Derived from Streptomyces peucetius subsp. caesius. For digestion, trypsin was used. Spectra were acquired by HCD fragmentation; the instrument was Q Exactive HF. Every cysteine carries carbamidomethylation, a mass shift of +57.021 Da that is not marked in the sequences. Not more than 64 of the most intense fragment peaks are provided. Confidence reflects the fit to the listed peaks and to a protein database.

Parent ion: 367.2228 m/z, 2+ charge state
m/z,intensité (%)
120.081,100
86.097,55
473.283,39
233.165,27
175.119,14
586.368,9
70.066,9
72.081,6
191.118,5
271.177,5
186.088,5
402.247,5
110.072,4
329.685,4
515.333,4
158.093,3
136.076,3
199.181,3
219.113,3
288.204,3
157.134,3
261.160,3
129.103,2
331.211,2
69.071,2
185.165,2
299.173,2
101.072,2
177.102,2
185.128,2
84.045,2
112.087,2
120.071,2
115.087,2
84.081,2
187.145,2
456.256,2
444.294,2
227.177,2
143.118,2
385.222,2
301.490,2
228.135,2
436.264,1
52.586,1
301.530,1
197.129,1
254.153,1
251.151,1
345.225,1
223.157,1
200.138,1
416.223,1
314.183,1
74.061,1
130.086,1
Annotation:
imm. V: 72.081
imm. L/I: 86.097
imm. R-NH3: 112.087
imm. F: 120.081
int AL-CO: 157.134
y1-NH3: 158.093
y1: 175.119
int AL: 185.128
a2: 191.118
b2: 219.113
y3-NH3: 314.183
y3: 331.211
b4-H2O: 385.222
y4: 444.294
y5: 515.333
y6: 586.368
ID: FAALGVR (confidence 0.95)
Molecular formula: C34H56N10O8
Monoisotopic mass: 732.4283 Da
Matched intensity: 58%
Bonds covered: 5 of 6
Protein's organism: Streptomyces peucetius